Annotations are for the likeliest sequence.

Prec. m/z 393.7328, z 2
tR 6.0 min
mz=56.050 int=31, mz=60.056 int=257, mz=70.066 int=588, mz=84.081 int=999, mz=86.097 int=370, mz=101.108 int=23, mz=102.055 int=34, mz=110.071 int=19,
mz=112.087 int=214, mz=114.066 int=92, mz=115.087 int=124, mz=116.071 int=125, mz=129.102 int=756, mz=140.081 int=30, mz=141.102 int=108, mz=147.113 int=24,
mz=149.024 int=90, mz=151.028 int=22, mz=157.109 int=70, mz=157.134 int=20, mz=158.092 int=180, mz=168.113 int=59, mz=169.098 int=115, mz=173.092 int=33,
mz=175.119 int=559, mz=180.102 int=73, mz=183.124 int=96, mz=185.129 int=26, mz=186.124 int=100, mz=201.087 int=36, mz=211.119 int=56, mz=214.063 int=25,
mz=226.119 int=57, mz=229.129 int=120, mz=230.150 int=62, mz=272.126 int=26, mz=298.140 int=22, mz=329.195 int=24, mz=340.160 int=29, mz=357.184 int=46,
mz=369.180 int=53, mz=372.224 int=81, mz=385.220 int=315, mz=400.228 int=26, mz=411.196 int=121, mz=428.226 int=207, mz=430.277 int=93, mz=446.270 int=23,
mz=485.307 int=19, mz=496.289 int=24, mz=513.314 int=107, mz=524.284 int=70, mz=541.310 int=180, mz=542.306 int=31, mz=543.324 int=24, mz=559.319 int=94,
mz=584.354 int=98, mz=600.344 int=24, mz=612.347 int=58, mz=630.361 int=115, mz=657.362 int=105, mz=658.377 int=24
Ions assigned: {"y1": 175.119, "y4": 430.277, "y5": 559.319, "y6": 630.361, "b4": 428.226, "b5": 541.310, "b6": 612.347, "y1-H2O": 157.109, "y1-NH3": 158.092, "y2-NH3": 229.129, "b2-NH3": 211.119, "b3-NH3": 340.160, "b4-NH3": 411.196, "b5-NH3": 524.284, "a3": 329.195, "a4": 400.228, "a5": 513.314, "a6": 584.354, "precursor-NH3²⁺": 385.220, "int AEA": 272.126, "imm. L/I": 86.097, "imm. E": 102.055, "imm. R-NH3": 112.087}
Interpretation: RAEALAR (secure)
PTMs: none
Elemental formula: C32H59N13O10
Precursor error: +0.3 ppm
Bonds covered: 6 of 6
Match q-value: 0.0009
Order taken from the database: none

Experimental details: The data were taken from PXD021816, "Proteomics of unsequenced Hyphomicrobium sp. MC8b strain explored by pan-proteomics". The sample was prepared from Hyphomicrobium sp. MC8b. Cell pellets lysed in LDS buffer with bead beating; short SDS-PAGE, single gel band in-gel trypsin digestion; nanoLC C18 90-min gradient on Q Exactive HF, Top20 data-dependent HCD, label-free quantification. Sample conditions: strain: MC8b; material: cells; medium: mineral minimal medium; time: exponential phase; genome: PRJEB40967. The proteins had been digested by trypsin. The mass spectrometer used for acquisition was Q Exactive HF.